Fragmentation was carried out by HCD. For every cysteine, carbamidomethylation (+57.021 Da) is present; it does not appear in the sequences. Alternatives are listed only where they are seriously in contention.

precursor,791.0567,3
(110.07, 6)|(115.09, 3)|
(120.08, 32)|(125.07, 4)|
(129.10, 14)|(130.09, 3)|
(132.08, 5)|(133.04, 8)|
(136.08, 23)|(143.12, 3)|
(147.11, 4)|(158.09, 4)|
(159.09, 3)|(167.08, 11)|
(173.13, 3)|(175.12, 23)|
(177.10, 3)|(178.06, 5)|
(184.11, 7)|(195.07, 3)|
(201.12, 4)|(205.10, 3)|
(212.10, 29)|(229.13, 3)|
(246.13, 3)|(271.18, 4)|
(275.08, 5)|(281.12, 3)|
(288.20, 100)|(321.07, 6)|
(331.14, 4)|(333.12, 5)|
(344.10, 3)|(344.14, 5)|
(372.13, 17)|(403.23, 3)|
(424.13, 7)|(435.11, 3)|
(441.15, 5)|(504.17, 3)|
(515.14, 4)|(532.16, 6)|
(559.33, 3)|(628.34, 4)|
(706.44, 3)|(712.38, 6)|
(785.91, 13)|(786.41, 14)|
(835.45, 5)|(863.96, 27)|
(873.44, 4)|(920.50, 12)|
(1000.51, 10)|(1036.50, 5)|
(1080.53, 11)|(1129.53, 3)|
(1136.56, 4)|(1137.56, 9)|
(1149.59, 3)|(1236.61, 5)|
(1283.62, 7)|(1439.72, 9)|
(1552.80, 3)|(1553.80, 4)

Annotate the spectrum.
mz,ion
175.12,y1
288.20,y2
403.23,y3
559.33,y4
712.38,y12^2+
785.91,y13^2+
835.45,y14^2+
863.96,y15^2+
920.50,y16^2+
1000.51,y17^2+
1080.53,y18^2+
1137.56,y19^2+
212.10,b2
372.13,b3
532.16,b4
158.09,y1-NH3
271.18,y2-NH3
873.44,y7-NH3
1036.50,y8-NH3
1149.59,y9-NH3
1236.61,y10-NH3
1552.80,y13-H2O
1553.80,y13-NH3
195.07,b2-NH3
515.14,b4-NH3
184.11,a2
344.14,a3
504.17,a4
173.13,internal LS-CO
177.10,internal FG-CO
201.12,internal LS
205.10,internal FG
275.08,internal NC
321.07,internal CC
331.14,internal CLG
435.11,internal NCC
120.08,immonium F
133.04,immonium C(cam)
136.08,immonium Y
786.41,y13^2+ iso1

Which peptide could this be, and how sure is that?
PNCCLGVFGLSLYTTERDLR (confidence 99%)